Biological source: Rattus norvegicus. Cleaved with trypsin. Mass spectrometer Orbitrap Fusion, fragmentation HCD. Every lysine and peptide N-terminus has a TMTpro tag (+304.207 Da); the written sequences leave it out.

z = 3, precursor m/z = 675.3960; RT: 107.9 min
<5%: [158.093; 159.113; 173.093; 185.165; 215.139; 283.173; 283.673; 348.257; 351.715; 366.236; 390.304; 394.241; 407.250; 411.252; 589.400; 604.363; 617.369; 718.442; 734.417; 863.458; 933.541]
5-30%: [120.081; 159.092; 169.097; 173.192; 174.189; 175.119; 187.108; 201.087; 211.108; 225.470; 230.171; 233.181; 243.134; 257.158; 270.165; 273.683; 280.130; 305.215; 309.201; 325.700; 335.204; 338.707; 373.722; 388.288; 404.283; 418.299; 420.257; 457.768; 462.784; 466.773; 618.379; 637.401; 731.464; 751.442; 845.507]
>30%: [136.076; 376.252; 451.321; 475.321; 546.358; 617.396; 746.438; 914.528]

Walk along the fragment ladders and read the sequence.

The precursor, m/z 675.3960 with charge state 3+, has neutral mass 2023.166 Da.

The y ladder begins at 19.018 (water plus a proton) and is read from the C-terminus:
y1 451.321: +432.303 = K(+304.21)
y2 637.401: +186.080 = W
y3 751.442: +114.041 = N
Interval from the last y ion to the full peptide (MH+): 1272.73 = a gap, not read here

The b series goes from the N-terminus, and its starting value is a proton (1.007):
b1 376.252: +375.245 = A with the terminal +304.21
b2 475.321: +99.069 = V
b3 546.358: +71.037 = A
b4 617.396: +71.038 = A
b5 746.438: +129.042 = E
b6 845.507: +99.069 = V

b 845.507 plus y 751.442 differs from the neutral mass plus two protons by 428.23 = a gap, not read here

So far the sequence reads AVAAEV[428.23 Da]NWK, with masses in place of the unread parts.

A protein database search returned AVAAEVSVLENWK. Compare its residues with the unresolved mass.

Gap 428.23 -> SVLE (428.227)
Calculated mass 2023.160 Da; observed 2023.166 Da.

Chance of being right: 99%
Assignments:
- 451.321: y1+
- 637.401: y2+
- 751.442: y3+
- 376.252: b1+
- 475.321: b2+
- 546.358: b3+
- 617.396: b4+
- 746.438: b5+
- 845.507: b6+
- 734.417: y3-NH3+
- 863.458: y4-NH3+
- 914.528: b7-H2O+
- 348.257: a1+
- 589.400: a4+
- 718.442: a5+
- 159.113: VS-CO internal
- 169.097: VS-H2O internal
- 173.093: AE-CO internal
- 187.108: VS internal
- 201.087: AE internal
- 215.139: LE-CO internal
- 243.134: LE internal
- 159.092: W immonium
- 305.215: cleaved tag